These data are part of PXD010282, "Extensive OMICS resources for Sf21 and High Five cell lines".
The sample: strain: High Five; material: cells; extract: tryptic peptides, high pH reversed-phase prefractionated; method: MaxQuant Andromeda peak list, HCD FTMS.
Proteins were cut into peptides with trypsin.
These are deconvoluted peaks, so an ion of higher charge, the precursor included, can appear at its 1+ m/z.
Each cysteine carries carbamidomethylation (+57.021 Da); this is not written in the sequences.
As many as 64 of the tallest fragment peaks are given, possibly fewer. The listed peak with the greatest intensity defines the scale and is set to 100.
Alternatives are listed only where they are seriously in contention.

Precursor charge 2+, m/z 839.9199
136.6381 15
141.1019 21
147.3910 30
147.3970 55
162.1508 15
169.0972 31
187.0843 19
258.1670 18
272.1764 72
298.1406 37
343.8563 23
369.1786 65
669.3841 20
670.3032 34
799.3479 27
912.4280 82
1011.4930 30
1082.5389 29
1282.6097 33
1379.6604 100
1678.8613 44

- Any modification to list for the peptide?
  None.

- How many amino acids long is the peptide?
  15 amino acid residues.

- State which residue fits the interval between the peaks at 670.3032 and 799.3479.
  The spacing comes out at 129.0447. That corresponds to glutamate (E), residue mass 129.0426.

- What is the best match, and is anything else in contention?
  WLPAEAVLEGDYSTK - 99%

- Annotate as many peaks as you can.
  141.10 int(PA-CO) | 169.10 int(PA) | 272.18 a2 | 298.14 int(PAE) | 369.18 int(PAEA) | 670.30 y6 | 799.35 y7 | 912.43 y8 | 1011.49 y9 | 1082.54 y10 | 1282.61 y12 | 1379.66 y13